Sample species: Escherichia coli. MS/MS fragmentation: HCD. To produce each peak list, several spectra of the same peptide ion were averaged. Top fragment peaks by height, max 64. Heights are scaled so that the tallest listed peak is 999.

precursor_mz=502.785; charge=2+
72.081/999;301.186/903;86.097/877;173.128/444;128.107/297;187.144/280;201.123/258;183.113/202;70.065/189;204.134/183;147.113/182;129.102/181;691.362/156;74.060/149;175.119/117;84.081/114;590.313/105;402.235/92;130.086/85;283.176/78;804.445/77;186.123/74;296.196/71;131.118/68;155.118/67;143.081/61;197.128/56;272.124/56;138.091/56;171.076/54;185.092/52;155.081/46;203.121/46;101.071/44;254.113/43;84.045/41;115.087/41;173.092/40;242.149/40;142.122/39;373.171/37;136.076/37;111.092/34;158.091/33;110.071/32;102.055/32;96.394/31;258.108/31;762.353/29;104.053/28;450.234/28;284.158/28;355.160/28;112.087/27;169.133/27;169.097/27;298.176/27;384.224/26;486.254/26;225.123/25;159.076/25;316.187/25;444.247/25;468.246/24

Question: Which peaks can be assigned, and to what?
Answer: 72.081 imm V, 301.186 y3, 86.097 imm L/I, 173.128 a2, 201.123 b2, 183.113 b2-H2O, 70.065 imm P, 204.134 y2, 147.113 y1, 129.102 y1-H2O, 691.362 y7, 74.060 imm T, 84.081 imm K-NH3, 590.313 y6, 402.235 y4, 130.086 y1-NH3, 283.176 y3-H2O, 804.445 y8, 186.123 y2-H2O, 296.196 b3-H2O, 155.081 internal PG, 284.158 y3-NH3, 298.176 internal TLT-H2O, 384.224 y4-H2O, 486.254 y5-NH3, 316.187 internal TLT, 444.247 y9-H2O^2+

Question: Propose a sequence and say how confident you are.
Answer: VTLTSTTPGK
Conf.: firm
Also possible: none found

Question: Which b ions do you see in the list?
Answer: b2.

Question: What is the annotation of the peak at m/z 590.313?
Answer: The ion y6 gives the peak at m/z 590.313; it corresponds to the last 6 residues (STTPGK), charge 1+.

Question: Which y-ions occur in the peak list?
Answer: y1, y2, y3, y4, y6, y7 and y8.